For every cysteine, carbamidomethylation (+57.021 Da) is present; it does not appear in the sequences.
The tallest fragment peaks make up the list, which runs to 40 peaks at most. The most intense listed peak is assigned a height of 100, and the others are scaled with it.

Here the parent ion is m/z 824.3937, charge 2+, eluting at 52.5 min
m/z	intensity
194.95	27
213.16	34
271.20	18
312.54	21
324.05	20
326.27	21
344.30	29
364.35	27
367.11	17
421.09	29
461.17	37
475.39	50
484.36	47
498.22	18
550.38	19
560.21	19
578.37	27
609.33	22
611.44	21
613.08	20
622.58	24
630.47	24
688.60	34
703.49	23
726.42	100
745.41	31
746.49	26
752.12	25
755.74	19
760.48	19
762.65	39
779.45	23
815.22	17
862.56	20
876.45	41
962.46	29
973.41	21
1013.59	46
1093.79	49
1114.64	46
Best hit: YEQLTHMDVVEQR (0.99)
PTMs: none | Chemical formula: C70H110N20O24S | Monoisotopic mass: 1646.7723 Da | Share of listed intensity explained: 21% | Bond coverage: 6 of 12 | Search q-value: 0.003 | Source protein: Uridylate kinase (pyrH, Q9RU81) | Location: 186-198 | Neutral mass: 1646.773 Da | Order taken from the database: Y1-Q3, V9-R13
Assigned peaks:
364.35 y6-H2O++
421.09 b3
630.47 y5
745.41 y6
876.45 y7
1013.59 y8
1114.64 y9

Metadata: The protease used was trypsin. The fragmentation method was HCD. Fragment tolerance: 0.5 m/z.